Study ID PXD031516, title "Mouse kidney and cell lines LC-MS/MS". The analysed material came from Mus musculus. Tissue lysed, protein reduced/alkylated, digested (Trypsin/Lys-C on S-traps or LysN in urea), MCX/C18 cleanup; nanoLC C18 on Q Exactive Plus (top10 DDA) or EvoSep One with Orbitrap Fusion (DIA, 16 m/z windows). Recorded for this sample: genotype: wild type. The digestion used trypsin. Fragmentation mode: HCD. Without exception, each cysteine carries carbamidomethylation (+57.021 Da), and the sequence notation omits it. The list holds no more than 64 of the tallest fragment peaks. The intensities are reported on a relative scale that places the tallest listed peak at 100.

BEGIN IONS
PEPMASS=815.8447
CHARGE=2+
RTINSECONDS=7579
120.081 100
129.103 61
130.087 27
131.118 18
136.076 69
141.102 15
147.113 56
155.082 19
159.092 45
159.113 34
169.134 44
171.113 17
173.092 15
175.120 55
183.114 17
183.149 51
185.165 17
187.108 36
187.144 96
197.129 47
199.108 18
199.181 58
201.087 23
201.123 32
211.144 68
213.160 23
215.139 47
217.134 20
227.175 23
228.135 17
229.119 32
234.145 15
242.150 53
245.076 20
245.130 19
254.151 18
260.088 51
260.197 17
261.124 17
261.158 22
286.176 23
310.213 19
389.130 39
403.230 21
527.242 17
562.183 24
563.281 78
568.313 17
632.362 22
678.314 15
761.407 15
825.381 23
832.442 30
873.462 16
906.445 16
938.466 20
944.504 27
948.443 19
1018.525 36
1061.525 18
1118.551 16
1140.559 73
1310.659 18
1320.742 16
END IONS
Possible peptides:
  (+42.01)-MSGDEMIFDPTMSK - confident, 99%
Calculated monoisotopic mass: 1629.6725 Da
Error: +1.5 ppm
Share of listed intensity explained: 20%
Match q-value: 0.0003
Stretches of unproven order: M1-E5, P10-M12
Fragment annotation:
120.081: imm(F)
129.103: y1-H2O
130.087: y1-NH3
147.113: y1
234.145: y2
562.183: b5
563.281: y5
678.314: y6
825.381: y7
938.466: y8